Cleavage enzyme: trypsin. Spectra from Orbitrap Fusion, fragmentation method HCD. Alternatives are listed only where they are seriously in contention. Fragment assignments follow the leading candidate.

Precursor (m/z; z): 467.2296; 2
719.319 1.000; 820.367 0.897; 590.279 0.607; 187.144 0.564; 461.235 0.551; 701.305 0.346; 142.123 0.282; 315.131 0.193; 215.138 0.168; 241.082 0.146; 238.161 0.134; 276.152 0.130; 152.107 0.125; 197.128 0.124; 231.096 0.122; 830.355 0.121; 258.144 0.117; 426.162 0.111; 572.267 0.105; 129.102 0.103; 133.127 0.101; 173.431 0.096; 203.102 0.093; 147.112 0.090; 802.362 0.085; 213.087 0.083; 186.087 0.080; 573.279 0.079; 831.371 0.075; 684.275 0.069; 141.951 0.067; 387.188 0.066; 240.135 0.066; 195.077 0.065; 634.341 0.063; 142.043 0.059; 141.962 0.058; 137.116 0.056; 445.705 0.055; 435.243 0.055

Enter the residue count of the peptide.
Peptide length = 8 residues.

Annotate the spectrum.
147.112: y1 +K, 276.152: y2 +E, 461.235: y4 +GQ, 590.279: y5 +E, 719.319: y6 +E, 820.367: y7 +T, 215.138: b2 +LT, 129.102: y1-18, 258.144: y2-18, 387.188: y3-17, 572.267: y5-18, 701.305: y6-18, 802.362: y7-18, 197.128: b2-18, 187.144: a2, 186.087: int. GQ, 203.102: int. TE-28, 213.087: int. TE-18, 231.096: int. TE, 315.131: int. EGQ

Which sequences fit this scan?
* LTEEGQEK (confidence 0.99)

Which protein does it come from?
Nuclear speckle splicing regulatory protein 1 (NSRP1, Q9H0G5), residues 502 to 509.

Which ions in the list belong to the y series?
y1, y2, y4, y5, y6 and y7.

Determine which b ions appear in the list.
b2.